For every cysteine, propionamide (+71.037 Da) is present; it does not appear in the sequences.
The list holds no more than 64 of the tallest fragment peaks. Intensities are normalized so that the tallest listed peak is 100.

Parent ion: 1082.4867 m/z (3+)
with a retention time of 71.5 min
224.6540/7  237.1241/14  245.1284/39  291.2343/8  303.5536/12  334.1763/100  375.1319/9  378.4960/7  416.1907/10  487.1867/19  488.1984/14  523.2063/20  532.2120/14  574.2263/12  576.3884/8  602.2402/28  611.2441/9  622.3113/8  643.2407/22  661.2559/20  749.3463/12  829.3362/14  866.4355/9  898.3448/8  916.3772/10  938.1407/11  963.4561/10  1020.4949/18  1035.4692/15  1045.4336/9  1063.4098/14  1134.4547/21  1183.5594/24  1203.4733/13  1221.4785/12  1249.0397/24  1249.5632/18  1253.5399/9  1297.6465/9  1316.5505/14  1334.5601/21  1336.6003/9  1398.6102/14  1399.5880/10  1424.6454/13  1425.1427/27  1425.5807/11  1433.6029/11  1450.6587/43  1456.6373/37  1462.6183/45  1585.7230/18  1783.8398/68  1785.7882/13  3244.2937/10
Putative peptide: DSFHSSPASM(+15.99)ASLQPTSSDIYRDPFGNPFA 99%
Intensity explained: 68%
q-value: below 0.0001
Source protein: DAB adaptor protein 2 (DAB2, F1N371)
Protein positions: 739-768
Taxon: Bos taurus
Neutral mass: 3244.438 Da
Order taken from the database: D1-H4, P7-A8, P15-T16, S17-I20, R22-D23, P24-N27, F29-A30
Fragment assignments:
- y2, 237.1241
- int PF, 245.1284
- y3, 334.1763
- int PFGN, 416.1907
- b4, 487.1867
- int PTSSD, 488.1984
- b10-H2O²⁺, 523.2063
- b10²⁺, 532.2120
- b5, 574.2263
- b12-H2O²⁺, 602.2402
- b12²⁺, 611.2441
- b6-H2O, 643.2407
- b6, 661.2559
- b8, 829.3362
- b9, 916.3772
- y9, 1020.4949
- b10, 1063.4098
- b11, 1134.4547
- y10, 1183.5594
- b12-H2O, 1203.4733
- b12, 1221.4785
- b23²⁺, 1249.0397
- b13-H2O, 1316.5505
- b13, 1334.5601
- y25²⁺, 1336.6003
- b27²⁺, 1456.6373
- b14, 1462.6183
- y14, 1585.7230
- y16, 1783.8398

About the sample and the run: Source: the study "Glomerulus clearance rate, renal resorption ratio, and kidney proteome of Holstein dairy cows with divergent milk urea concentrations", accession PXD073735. Sample species: Bos taurus. The protease here was trypsin. The instrument used was Q Exactive HF.